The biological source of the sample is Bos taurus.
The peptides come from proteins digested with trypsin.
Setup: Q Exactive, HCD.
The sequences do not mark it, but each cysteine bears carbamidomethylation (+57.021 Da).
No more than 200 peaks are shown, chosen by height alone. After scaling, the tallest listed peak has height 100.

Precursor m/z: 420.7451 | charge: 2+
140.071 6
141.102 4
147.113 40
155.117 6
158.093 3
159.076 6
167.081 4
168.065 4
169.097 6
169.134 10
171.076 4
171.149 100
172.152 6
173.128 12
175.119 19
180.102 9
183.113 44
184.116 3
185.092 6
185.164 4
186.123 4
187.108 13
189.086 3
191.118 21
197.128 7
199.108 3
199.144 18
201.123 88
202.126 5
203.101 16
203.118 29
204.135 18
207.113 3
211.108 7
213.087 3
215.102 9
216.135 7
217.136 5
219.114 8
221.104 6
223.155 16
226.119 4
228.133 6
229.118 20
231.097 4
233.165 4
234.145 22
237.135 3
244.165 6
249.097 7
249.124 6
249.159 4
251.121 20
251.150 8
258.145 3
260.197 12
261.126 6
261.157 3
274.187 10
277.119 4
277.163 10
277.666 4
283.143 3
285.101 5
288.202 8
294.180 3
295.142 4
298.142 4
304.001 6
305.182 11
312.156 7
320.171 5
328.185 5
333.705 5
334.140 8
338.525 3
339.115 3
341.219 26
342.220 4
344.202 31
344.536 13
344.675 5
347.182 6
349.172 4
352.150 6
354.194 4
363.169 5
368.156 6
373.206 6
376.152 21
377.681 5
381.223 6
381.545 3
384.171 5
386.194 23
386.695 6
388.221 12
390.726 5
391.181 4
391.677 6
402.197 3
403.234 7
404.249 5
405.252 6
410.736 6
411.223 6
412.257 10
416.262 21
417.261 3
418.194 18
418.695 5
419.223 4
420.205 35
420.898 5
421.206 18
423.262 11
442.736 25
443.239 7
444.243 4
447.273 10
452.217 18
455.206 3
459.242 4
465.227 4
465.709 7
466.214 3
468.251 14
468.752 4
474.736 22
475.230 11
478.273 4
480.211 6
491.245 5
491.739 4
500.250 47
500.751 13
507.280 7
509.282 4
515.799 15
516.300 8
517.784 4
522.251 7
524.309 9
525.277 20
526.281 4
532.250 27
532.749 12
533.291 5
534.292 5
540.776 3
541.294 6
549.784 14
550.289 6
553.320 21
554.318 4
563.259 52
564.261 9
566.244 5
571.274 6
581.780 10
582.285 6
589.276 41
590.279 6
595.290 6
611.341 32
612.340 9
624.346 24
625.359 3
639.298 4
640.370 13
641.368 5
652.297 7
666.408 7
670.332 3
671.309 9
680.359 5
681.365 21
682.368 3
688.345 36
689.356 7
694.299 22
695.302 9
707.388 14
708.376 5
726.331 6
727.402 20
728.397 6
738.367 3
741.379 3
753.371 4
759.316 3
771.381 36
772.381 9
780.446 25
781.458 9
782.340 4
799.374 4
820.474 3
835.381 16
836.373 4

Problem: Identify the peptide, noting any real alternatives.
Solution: LSVEAPPK
Probability correct: 0.99

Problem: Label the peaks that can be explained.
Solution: 147.113 -> y1; 244.165 -> y2; 341.219 -> y3; 412.257 -> y4; 541.294 -> y5; 640.370 -> y6; 727.402 -> y7; 201.123 -> b2; 183.113 -> b2-H2O; 411.223 -> b4-H2O; 173.128 -> a2; 184.116 -> b2-H2O 13C; 202.126 -> b2 13C; 342.220 -> y3 13C; 641.368 -> y6 13C
Probably co-isolated: TEHINIHQLR/3 at m/z 420.90, with 175.119 -> y1; 231.097 -> b2; 288.202 -> y2; 368.156 -> b3; 416.262 -> y3; 553.320 -> y4; 666.408 -> y5; 780.446 -> y6